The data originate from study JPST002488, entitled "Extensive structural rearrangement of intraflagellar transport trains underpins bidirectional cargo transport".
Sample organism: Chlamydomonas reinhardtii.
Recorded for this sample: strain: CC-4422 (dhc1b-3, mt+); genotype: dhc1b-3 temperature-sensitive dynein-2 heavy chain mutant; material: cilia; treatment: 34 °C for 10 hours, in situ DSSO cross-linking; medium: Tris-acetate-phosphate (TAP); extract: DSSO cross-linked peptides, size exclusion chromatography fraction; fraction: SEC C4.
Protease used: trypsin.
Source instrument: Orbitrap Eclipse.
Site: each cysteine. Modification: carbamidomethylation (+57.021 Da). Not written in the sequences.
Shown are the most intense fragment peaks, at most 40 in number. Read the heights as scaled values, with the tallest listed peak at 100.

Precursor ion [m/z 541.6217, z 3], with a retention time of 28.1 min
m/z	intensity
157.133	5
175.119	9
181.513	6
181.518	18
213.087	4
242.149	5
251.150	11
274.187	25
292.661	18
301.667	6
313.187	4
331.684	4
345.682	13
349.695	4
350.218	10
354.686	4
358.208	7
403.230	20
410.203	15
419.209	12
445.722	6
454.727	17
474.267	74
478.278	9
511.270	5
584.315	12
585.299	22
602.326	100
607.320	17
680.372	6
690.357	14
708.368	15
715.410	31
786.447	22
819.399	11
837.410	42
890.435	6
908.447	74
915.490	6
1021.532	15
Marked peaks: 175.119 y1, 274.187 y2, 403.230 y3, 474.267 y4, 602.326 y5, 301.667 y5(2+), 715.410 y6, 358.208 y6(2+), 786.447 y7, 915.490 y8, 251.150 b2, 350.218 b3, 478.278 b4, 607.320 b5, 708.368 b6, 354.686 b6(2+), 837.410 b7, 419.209 b7(2+), 908.447 b8, 454.727 b8(2+), 1021.532 b9, 511.270 b9(2+), 584.315 y5-H2O, 585.299 y5-NH3, 292.661 y5-H2O(2+), 349.695 y6-NH3(2+), 690.357 b6-H2O, 345.682 b6-H2O(2+), 819.399 b7-H2O, 410.203 b7-H2O(2+), 890.435 b8-H2O, 445.722 b8-H2O(2+), 680.372 a6, 242.149 internal-LQ, 313.187 internal-ALQ
Top candidate: IHVQETEALQAEVR
Certainty: very strong, 98%
Chemical formula: C69H115N21O24
Calculated mass: 1621.8424 Da
Cleavages seen: 12 of 13